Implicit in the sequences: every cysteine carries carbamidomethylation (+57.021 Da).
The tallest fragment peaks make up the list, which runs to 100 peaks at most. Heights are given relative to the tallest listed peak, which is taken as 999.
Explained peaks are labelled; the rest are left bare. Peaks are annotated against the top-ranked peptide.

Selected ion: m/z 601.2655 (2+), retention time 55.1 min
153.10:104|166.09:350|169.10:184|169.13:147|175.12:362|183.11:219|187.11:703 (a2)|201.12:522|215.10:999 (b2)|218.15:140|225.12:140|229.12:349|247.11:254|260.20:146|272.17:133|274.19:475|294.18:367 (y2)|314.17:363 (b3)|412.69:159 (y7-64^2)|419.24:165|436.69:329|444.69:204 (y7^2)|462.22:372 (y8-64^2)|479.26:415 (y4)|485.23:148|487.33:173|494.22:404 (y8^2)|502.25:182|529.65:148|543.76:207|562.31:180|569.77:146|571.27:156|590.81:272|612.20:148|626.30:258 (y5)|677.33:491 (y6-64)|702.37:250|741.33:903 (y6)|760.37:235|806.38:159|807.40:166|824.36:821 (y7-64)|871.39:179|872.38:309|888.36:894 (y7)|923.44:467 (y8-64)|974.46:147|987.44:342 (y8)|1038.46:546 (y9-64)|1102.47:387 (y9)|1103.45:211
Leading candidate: VDVM(ox)DM(ox)GQFK
Estimated confidence: 0.99
Modifications: oxidation on M4 and oxidation on M6; Chemical formula: C50H80N12O18S2; Theoretical neutral mass: 1200.5155 Da; Matched intensity: 55%; Bond coverage: 7 of 9; Source protein: Ferredoxin oxidoreductase beta subunit (forB2, O67230); Species: Aquifex aeolicus; Neutral mass: 1200.516 Da

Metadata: Source organism: Aquifex aeolicus. The protease here was trypsin. Run on Q Exactive, fragmented with HCD.